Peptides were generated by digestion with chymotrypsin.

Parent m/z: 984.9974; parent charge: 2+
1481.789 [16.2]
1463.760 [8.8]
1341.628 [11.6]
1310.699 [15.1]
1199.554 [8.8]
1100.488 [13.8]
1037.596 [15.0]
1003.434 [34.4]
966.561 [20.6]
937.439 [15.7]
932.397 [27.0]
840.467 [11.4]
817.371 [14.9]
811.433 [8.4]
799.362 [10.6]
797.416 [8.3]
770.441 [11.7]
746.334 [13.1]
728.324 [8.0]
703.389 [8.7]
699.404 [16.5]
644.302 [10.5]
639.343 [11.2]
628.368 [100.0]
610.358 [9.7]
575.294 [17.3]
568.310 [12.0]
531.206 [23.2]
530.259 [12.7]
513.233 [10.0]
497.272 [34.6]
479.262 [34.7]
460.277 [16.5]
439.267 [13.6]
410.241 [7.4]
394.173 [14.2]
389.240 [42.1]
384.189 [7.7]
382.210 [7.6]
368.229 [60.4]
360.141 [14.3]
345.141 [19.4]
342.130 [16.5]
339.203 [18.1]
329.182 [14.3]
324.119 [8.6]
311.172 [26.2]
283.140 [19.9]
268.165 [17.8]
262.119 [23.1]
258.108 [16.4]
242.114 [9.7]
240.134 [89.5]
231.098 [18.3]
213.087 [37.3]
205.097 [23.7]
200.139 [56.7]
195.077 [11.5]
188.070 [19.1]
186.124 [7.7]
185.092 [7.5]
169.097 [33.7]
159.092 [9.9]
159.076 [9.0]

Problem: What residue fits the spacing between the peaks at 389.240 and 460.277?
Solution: Gap 71.037: alanine (A), residue mass 71.037.

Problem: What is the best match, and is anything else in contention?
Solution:
1. [Acetyl]-STENGKSADAPVAAPAAKEL	0.99

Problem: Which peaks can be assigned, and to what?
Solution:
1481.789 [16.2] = ?
1463.760 [8.8] = ?
1341.628 [11.6] = b14
1310.699 [15.1] = y14
1199.554 [8.8] = b12
1100.488 [13.8] = b11
1037.596 [15.0] = y11
1003.434 [34.4] = b10
966.561 [20.6] = y10
937.439 [15.7] = ?
932.397 [27.0] = b9
840.467 [11.4] = ?
817.371 [14.9] = b8
811.433 [8.4] = ?
799.362 [10.6] = b8-H2O
797.416 [8.3] = ?
770.441 [11.7] = y8
746.334 [13.1] = b7
728.324 [8.0] = b7-H2O
703.389 [8.7] = ?
699.404 [16.5] = y7
644.302 [10.5] = ?
639.343 [11.2] = ?
628.368 [100.0] = y6
610.358 [9.7] = y6-H2O
575.294 [17.3] = ?
568.310 [12.0] = y12-NH3 2+
531.206 [23.2] = b5
530.259 [12.7] = ?
513.233 [10.0] = ?
497.272 [34.6] = internal PAAKE
479.262 [34.7] = ?
460.277 [16.5] = y4
439.267 [13.6] = ?
410.241 [7.4] = ?
394.173 [14.2] = ?
389.240 [42.1] = y3
384.189 [7.7] = ?
382.210 [7.6] = ?
368.229 [60.4] = internal PAAK
360.141 [14.3] = b3
345.141 [19.4] = internal TEN
342.130 [16.5] = b3-H2O
339.203 [18.1] = internal APVA
329.182 [14.3] = internal AKE
324.119 [8.6] = ?
311.172 [26.2] = internal AAPA
283.140 [19.9] = ?
268.165 [17.8] = internal APV
262.119 [23.1] = ?
258.108 [16.4] = internal ADA
242.114 [9.7] = ?
240.134 [89.5] = internal AAP
231.098 [18.3] = b2
213.087 [37.3] = b2-H2O
205.097 [23.7] = ?
200.139 [56.7] = internal AK
195.077 [11.5] = ?
188.070 [19.1] = ?
186.124 [7.7] = internal GK
185.092 [7.5] = ?
169.097 [33.7] = internal AP
159.092 [9.9] = ?
159.076 [9.0] = internal SA

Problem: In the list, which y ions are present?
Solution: y3, y4, y6, y7, y8, y10, y11 and y14.

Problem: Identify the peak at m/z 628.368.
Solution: m/z 628.368 corresponds to y6, i.e. the last 6 residues (PAAKEL), charge 1+.

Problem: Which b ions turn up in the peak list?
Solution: b2, b3, b5, b7, b8, b9, b10, b11, b12 and b14.

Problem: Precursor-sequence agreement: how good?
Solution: Compared with the calculated m/z (984.9973), the error amounts to +0.1 ppm.